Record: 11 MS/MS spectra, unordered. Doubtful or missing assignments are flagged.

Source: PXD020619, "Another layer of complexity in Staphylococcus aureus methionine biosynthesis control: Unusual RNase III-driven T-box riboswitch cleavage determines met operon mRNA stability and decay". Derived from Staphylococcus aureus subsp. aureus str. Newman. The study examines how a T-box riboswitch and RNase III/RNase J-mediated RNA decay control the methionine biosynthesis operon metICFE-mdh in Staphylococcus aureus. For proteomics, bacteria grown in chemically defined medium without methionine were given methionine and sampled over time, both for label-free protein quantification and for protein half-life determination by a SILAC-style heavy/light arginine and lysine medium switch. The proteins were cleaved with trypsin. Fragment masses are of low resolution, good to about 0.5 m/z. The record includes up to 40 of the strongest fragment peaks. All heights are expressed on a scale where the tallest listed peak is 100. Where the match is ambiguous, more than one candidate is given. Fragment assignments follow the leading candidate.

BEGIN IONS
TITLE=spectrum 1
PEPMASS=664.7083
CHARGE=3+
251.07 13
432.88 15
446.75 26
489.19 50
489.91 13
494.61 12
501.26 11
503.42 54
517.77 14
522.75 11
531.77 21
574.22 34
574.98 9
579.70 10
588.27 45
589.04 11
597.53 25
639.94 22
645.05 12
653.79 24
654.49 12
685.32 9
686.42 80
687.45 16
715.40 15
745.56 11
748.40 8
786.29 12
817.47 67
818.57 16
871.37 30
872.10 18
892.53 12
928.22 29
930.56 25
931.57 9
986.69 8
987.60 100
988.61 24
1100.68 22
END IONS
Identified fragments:
686.42 y6
817.47 y7
930.56 y8
987.60 y9
1100.68 y10
871.37 y15^2+
928.22 y16^2+
501.26 b4
745.56 b6
892.53 b7
446.75 b7^2+
503.42 b8^2+
531.77 b9^2+
588.27 b10^2+
653.79 b11^2+
645.05 b11-H2O^2+
251.07 b2 or b4^2+
494.61 y9^2+ or b8-H2O^2+
687.45 y6 M+1
818.57 y7 M+1
931.57 y8 M+1
988.61 y9 M+1
Potential peptides:
1. HLNK[+8.0142]PFFIGIMPIASYK[+8.0142] (99%)
Modified residues: a heavy SILAC label on K4 and a heavy SILAC label on K17; Error: -0.3 ppm; Neutral mass: 1991.103 Da; Order not fixed by the main ion series: N3-K4, P5-F6, P12-K17

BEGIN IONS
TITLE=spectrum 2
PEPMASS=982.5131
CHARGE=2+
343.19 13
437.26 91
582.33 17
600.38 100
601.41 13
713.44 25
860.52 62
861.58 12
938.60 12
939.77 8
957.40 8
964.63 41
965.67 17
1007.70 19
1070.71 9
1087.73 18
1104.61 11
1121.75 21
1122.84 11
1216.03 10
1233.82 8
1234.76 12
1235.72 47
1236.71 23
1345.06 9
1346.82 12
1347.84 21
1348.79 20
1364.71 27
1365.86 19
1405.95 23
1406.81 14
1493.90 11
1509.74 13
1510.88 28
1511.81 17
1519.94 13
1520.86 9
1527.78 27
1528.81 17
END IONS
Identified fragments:
437.26 y4
600.38 y5
713.44 y6
860.52 y7
1007.70 y8
1121.75 y9
1235.72 y10
1348.79 y11
1405.95 y12
1519.94 y13
957.40 b9
1104.61 b10
1364.71 b12
1527.78 b13
582.33 y5-H2O
1233.82 b11-H2O
1346.82 b12-H2O
1509.74 b13-H2O
1510.88 b13-NH3
601.41 y5 M+1
861.58 y7 M+1
1122.84 y9 M+1
1236.71 y10 M+1
1365.86 b12 M+1
1406.81 y12 M+1
1511.81 b13-NH3 M+1
1520.86 y13 M+1
1528.81 b13 M+1
Potential peptides:
1. IMSLNGLNNFFIYPGQK[+8.0142] (99%)
Modified residues: a heavy SILAC label on K17; Error: -0.0 ppm; Neutral mass: 1963.012 Da; Order not fixed by the main ion series: I1-L4, P14-K17

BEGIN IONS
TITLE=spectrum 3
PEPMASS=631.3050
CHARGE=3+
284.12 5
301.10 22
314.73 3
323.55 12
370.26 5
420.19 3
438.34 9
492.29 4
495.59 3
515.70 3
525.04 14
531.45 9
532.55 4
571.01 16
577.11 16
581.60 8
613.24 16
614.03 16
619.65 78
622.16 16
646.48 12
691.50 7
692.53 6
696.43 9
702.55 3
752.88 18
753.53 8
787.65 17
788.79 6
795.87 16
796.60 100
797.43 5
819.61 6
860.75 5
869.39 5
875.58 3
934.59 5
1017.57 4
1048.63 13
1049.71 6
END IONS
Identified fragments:
284.12 y2
420.19 y3
646.48 y5
323.55 y5^2+
875.58 y7
438.34 y7^2+
495.59 y8^2+
696.43 y12^2+
752.88 y13^2+
796.60 y14^2+
577.11 y15^3+
301.10 b2
1017.57 b9
869.39 b15^2+
370.26 b3-H2O
795.87 b14-H2O^2+
Potential peptides:
1. YHSIISNSDNDPEK[+8.0142]EK[+8.0142] (99%)
Modified residues: a heavy SILAC label on K14 and a heavy SILAC label on K16; Error: +0.1 ppm; Neutral mass: 1890.893 Da; Order not fixed by the main ion series: I5-S8, N10-D11, P12-E13

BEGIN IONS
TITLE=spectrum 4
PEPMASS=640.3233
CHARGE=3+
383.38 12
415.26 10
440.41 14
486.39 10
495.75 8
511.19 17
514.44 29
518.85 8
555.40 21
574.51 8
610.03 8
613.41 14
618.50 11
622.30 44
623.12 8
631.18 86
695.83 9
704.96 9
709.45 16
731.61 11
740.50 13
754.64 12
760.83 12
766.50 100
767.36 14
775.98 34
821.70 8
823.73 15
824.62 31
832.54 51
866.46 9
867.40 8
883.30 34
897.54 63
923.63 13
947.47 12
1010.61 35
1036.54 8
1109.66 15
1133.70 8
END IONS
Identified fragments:
440.41 y4
511.19 y5
754.64 y7
866.46 b8
923.63 b9
1036.54 b10
704.96 b13^2+
740.50 b14^2+
775.98 b15^2+
832.54 b16^2+
883.30 b17^2+
574.51 b11-H2O^2+
731.61 b14-H2O^2+
823.73 b16-H2O^2+
Potential peptides:
1. HINSGELDGLENEAAITK[+8.0142] (85%)
2. other (15%)
Modified residues: a heavy SILAC label on K18; Error: -2.2 ppm; Neutral mass: 1917.948 Da; Order not fixed by the main ion series: H1-D8, N12-E13

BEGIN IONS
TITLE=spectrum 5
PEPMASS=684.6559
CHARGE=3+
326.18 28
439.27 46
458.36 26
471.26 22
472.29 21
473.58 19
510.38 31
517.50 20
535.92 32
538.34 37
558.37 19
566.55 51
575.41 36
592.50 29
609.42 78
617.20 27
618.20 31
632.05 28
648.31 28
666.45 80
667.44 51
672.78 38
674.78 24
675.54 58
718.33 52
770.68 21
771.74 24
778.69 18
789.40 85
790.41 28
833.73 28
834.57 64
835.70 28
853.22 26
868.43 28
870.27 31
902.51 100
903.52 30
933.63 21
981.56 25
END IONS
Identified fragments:
617.20 y4
718.33 y5
789.40 y6
902.51 y7
853.22 y14^2+
575.41 b9^2+
632.05 b10^2+
790.41 y6 M+1
903.52 y7 M+1
Potential peptides:
1. WC[+57.0215]KPNYNSVIATFC[+57.0215]YK via the M+1 peak (90%)
Modified residues: carbamidomethylation on C2 and carbamidomethylation on C14; Neutral mass: 2050.946 Da (M+1 peak); Order not fixed by the main ion series: W1-C2, K3-V9, F13-K16

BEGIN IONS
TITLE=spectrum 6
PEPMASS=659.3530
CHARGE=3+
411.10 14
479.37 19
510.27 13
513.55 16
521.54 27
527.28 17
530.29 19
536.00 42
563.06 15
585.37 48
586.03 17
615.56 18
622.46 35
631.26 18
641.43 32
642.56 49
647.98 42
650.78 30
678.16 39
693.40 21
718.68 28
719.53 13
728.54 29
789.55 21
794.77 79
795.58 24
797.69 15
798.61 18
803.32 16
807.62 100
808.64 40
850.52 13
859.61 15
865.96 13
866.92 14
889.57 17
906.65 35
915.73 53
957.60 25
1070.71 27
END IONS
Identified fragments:
521.54 y4
622.46 y5
693.40 y6
807.62 y7
906.65 y8
615.56 b5
957.60 b8
479.37 b8^2+
1070.71 b9
536.00 b9^2+
585.37 b10^2+
642.56 b11^2+
678.16 b12^2+
865.96 b15^2+
915.73 b16^2+
789.55 y7-H2O
889.57 y8-NH3
728.54 b6 or b13^2+
808.64 y7 M+1
Potential peptides:
1. [+57.0215]-SKINDINDLVNATFQVK (45%)
2. SK[+57.0215]INDINDLVNATFQVK (10%)
3. SKIND[+57.0215]INDLVNATFQVK (5%)
4. other (40%)
Neutral mass: 1975.037 Da

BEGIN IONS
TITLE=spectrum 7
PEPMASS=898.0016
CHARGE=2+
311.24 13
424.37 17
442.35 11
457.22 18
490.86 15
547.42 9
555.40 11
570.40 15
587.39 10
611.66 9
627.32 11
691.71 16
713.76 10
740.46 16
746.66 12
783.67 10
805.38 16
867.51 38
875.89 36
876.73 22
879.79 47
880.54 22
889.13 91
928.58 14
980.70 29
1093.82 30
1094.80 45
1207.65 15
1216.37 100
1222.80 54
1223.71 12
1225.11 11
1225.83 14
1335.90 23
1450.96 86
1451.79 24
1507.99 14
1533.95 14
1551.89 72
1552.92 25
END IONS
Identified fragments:
928.58 y8
1225.83 y11
691.71 y12^2+
570.40 b4
867.51 b7
980.70 b8
490.86 b8^2+
1093.82 b9
547.42 b9^2+
1222.80 b10
1335.90 b11
1450.96 b12
1551.89 b13
442.35 y4-H2O
555.40 y5-H2O
1533.95 b13-H2O
740.46 a6
889.13 precursor-H2O^2+
1223.71 b10 M+1
1451.79 b12 M+1
1552.92 b13 M+1
Potential peptides:
1. [+57.0215]-VQERPTVIIELDTPK (60%)
2. VQE[+57.0215]RPTVIIELDTPK (10%)
3. other (30%)
Neutral mass: 1793.989 Da

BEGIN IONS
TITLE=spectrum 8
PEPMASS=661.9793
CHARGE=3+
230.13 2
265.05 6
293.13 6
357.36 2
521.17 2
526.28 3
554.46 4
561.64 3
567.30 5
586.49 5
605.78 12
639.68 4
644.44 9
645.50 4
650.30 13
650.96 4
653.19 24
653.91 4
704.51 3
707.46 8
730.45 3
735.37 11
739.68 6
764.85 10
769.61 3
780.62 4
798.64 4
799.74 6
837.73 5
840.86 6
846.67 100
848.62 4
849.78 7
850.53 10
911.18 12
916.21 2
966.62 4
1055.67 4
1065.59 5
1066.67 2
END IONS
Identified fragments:
850.53 y7
586.49 y10^2+
650.96 y11^2+
707.46 y12^2+
764.85 y13^2+
846.67 y14^2+
911.18 y15^2+
293.13 b2
265.05 a2
Potential peptides:
1. YEYDLEYGTNVLTMHK[+8.0142] (90%)
Modified residues: a heavy SILAC label on K16; Error: -0.7 ppm; Neutral mass: 1982.916 Da; Order not fixed by the main ion series: Y7-T9, N10-K16

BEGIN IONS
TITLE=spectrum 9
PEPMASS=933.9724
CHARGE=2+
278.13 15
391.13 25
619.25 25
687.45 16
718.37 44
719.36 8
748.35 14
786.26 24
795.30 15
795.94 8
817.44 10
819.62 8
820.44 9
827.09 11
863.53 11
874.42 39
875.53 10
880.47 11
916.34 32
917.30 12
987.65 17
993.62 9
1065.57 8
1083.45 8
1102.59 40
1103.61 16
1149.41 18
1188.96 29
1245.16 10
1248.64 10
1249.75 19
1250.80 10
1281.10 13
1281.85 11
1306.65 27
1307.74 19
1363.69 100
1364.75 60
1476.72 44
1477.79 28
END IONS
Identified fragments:
619.25 y5
718.37 y6
817.44 y7
874.42 y8
987.65 y9
1102.59 y10
1249.75 y11
1306.65 y12
1363.69 y13
1476.72 y14
278.13 b2
391.13 b3
880.47 b8
993.62 b9
1248.64 b12
748.35 b7-NH3
719.36 y6 M+1
875.53 y8 M+1
1103.61 y10 M+1
1250.80 y11 M+1
1307.74 y12 M+1
1364.75 y13 M+1
1477.79 y14 M+1
Potential peptides:
1. YNIIGGFDLGVVSDDFK[+8.0142] (99%)
Modified residues: a heavy SILAC label on K17; Error: +0.6 ppm; Neutral mass: 1865.930 Da; Order not fixed by the main ion series: Y1-N2, S13-K17

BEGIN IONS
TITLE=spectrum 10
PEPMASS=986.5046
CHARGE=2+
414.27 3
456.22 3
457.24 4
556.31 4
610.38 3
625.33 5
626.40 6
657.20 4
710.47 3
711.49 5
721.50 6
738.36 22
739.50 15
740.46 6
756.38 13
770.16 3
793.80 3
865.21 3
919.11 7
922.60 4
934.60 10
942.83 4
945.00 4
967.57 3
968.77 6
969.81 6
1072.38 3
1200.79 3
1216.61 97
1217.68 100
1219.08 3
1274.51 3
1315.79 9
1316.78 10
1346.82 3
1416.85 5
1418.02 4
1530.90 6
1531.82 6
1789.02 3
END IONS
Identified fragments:
456.22 y4
1216.61 y11
1315.79 y12
1416.85 y13
1530.90 y14
556.31 b6
657.20 b7
756.38 b8
1274.51 b13
738.36 b8-H2O
414.27 a5
1418.02 y13 M+1
1531.82 y14 M+1
Potential peptides:
1. AGEAINTVPSNGYLEGTIR[+10.0083] (90%)
Modified residues: a heavy SILAC label on R19; Error: +0.5 ppm; Neutral mass: 1970.995 Da; Order not fixed by the main ion series: A1-I5, P9-Y13, L14-E15, G16-R19

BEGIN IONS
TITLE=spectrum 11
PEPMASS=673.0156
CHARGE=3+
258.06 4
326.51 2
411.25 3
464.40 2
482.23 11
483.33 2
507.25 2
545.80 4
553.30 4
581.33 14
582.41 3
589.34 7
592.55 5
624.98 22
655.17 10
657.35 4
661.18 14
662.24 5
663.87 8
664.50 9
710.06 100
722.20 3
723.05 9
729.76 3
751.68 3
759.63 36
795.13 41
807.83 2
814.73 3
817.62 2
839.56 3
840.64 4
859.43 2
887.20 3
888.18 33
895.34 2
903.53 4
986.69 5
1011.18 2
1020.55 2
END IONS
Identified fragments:
545.80 y10^2+
589.34 y11^2+
624.98 y12^2+
710.06 y14^2+
759.63 y15^2+
795.13 y16^2+
859.43 y17^2+
888.18 y18^2+
840.64 b9
482.23 b5-H2O
581.33 b6-H2O
483.33 b5-H2O M+1
582.41 b6-H2O M+1
Potential peptides:
1. EIGEAVGLASSSTVHGHLSR[+10.0083] (90%)
Modified residues: a heavy SILAC label on R20; Error: -0.7 ppm; Neutral mass: 2016.025 Da; Order not fixed by the main ion series: E1-I2, G7-L8, S11-R20